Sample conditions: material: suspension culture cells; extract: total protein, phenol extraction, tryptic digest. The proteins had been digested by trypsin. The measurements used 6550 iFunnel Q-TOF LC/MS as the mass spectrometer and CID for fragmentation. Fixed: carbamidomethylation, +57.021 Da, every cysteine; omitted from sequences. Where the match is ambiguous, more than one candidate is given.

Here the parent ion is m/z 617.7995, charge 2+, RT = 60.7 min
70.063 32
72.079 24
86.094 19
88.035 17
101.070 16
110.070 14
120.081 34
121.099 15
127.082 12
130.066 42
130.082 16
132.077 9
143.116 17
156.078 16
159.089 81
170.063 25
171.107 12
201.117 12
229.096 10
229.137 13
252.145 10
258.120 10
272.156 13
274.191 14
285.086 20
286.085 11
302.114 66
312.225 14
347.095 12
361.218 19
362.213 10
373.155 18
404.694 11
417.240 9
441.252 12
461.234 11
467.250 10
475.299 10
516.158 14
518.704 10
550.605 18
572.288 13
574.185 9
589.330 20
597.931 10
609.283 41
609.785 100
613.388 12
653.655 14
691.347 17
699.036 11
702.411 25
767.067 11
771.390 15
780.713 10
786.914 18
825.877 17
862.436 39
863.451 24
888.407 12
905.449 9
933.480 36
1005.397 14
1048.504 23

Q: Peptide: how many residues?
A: Its length is 10 residues.

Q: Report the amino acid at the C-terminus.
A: R (arginine).

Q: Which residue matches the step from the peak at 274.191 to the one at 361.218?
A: Peak-to-peak difference 87.027; matches serine (S), residue mass 87.032.

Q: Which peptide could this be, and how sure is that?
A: WDACLDLSVR
Confidence: very high

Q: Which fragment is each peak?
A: y2+ at 274.191, y3+ at 361.218, y5+ at 589.330, y6+ at 702.411, y7+ at 862.436, y8+ at 933.480, y8++ at 467.250, y9+ at 1048.504, b2+ at 302.114, b3+ at 373.155, precursor-NH3++ at 609.283, imm V at 72.079, imm L/I at 86.094, imm W at 159.089

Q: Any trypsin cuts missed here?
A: The peptide contains none.

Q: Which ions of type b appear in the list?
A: b2 and b3.

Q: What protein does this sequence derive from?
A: MICOS complex subunit Mic10 (L484_008307, W9R0A6, Morus notabilis), residues 19 to 28.